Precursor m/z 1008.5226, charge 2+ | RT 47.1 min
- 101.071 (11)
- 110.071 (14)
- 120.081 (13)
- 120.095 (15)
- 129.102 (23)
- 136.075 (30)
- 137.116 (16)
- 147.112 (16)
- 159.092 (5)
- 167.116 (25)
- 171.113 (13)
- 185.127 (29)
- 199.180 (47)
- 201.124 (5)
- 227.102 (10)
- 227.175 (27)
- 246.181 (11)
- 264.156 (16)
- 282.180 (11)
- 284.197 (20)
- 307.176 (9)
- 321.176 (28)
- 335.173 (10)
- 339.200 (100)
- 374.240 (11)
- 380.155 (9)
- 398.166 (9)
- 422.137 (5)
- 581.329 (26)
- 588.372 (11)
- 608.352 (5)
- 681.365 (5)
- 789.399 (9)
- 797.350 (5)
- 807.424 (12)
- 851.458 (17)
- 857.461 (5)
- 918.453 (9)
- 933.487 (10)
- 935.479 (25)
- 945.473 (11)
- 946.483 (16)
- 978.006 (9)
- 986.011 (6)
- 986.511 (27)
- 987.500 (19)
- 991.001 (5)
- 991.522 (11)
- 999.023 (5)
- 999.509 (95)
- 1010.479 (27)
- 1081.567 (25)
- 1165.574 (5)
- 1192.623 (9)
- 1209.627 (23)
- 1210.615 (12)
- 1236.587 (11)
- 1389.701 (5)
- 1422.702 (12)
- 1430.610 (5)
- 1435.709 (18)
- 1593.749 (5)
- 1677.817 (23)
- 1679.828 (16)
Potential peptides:
* R(+10)WQLSVATEQPELEGPR(+10) (99%)
Mods: a heavy SILAC label on R1 and a heavy SILAC label on R17 | Elemental formula: C75[13C]12H138N18[15N]8O28 | Calculated monoisotopic mass: 2015.0339 Da | Bonds covered: 10 of 16 | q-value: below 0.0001 | Precursor neutral mass: 2015.031 Da
Explained peaks:
- 101.071 (11) imm(Q)
- 110.071 (14) ?
- 120.081 (13) ?
- 120.095 (15) ?
- 129.102 (23) ?
- 136.075 (30) ?
- 137.116 (16) ?
- 147.112 (16) ?
- 159.092 (5) imm(W)
- 167.116 (25) y1-H2O
- 171.113 (13) int. VA
- 185.127 (29) y1
- 199.180 (47) ?
- 201.124 (5) int. LS
- 227.102 (10) int. PE
- 227.175 (27) ?
- 246.181 (11) ?
- 264.156 (16) ?
- 282.180 (11) y2
- 284.197 (20) ?
- 307.176 (9) ?
- 321.176 (28) ?
- 335.173 (10) ?
- 339.200 (100) y3
- 374.240 (11) ?
- 380.155 (9) ?
- 398.166 (9) ?
- 422.137 (5) ?
- 581.329 (26) y5
- 588.372 (11) ?
- 608.352 (5) ?
- 681.365 (5) b5
- 789.399 (9) y7-H2O
- 797.350 (5) ?
- 807.424 (12) y7
- 851.458 (17) ?
- 857.461 (5) ?
- 918.453 (9) y8-NH3
- 933.487 (10) ?
- 935.479 (25) y8
- 945.473 (11) ?
- 946.483 (16) ?
- 978.006 (9) ?
- 986.011 (6) ?
- 986.511 (27) ?
- 987.500 (19) ?
- 991.001 (5) ?
- 991.522 (11) ?
- 999.023 (5) ?
- 999.509 (95) parent-H2O(2+)
- 1010.479 (27) ?
- 1081.567 (25) b9
- 1165.574 (5) y10
- 1192.623 (9) ?
- 1209.627 (23) b10
- 1210.615 (12) ?
- 1236.587 (11) y11
- 1389.701 (5) ?
- 1422.702 (12) y13
- 1430.610 (5) ?
- 1435.709 (18) b12
- 1593.749 (5) ?
- 1677.817 (23) b14
- 1679.828 (16) ?

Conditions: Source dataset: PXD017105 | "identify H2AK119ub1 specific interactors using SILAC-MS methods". Organism: Homo sapiens. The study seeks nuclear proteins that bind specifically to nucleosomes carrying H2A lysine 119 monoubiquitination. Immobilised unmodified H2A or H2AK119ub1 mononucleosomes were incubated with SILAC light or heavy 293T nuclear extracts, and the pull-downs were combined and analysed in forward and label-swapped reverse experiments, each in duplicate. Sample details: strain: HEK293T; material: nuclear extract pull-down; extract: mononucleosome pull-down, in-gel digest; bait: H2AK119ub1 mononucleosome and unmodified H2A mononucleosome mixed. Enzyme: trypsin. Fragmentation: HCD; instrument: Q Exactive.